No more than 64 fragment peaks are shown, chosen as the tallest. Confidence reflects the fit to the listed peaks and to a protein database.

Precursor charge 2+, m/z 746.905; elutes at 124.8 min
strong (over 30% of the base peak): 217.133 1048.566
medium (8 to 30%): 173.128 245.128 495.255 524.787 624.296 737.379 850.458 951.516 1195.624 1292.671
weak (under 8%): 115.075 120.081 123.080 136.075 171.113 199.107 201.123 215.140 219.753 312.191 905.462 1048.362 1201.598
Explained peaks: no assignments
Suggested sequence: not identified
Measured neutral mass: 1491.795 Da

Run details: Sample source (organism): Chlamydomonas reinhardtii. Sample details: material: soluble secretome of mating gametes; extract: SDS-PAGE gel slice, tryptic digest. The protein sample was treated with trypsin for digestion. These spectra were measured on Orbitrap Fusion.